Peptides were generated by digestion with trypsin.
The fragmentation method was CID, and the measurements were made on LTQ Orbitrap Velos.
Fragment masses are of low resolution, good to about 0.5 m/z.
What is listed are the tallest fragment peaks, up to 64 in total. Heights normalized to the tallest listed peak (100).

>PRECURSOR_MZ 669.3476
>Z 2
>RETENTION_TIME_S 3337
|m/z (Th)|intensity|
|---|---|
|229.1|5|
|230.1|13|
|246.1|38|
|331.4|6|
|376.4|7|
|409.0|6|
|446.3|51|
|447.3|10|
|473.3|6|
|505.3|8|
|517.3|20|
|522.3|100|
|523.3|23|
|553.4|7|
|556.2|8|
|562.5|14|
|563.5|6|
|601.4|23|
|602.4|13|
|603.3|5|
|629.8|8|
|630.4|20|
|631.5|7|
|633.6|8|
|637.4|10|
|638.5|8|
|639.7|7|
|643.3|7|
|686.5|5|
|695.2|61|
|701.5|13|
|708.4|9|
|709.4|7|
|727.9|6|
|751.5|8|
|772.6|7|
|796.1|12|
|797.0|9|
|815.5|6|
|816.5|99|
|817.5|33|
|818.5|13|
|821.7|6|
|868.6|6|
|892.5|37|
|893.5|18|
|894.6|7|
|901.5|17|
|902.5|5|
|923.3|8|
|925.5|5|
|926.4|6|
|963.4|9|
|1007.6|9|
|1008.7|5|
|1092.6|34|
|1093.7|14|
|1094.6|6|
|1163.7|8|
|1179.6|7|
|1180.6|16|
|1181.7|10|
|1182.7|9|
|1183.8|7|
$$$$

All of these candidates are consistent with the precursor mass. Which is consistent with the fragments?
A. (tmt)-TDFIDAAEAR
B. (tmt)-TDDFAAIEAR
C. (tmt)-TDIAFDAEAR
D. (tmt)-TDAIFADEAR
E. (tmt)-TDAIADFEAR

E fits best. Ion types: b and y; matched: 10 for A, 10 for B, 10 for C, 12 for D and 16 for E.

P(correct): 99%
Matched peaks: y_2-NH3 = 229.1, y_2 = 246.1, b_1 = 331.4, b_2 = 446.3, b_2 isotope = 447.3, y_4-NH3 = 505.3, b_3 = 517.3, y_4 = 522.3, y_4 isotope = 523.3, b_4 = 630.4, b_4 isotope = 631.5, y_5 = 637.4, b_5 = 701.5, y_6 = 708.4, b_6 = 816.5, b_6 isotope = 817.5, y_8 = 892.5, y_8 isotope = 893.5, y_9 = 1007.6, y_9 isotope = 1008.7, b_8 = 1092.6, b_8 isotope = 1093.7, b_9 = 1163.7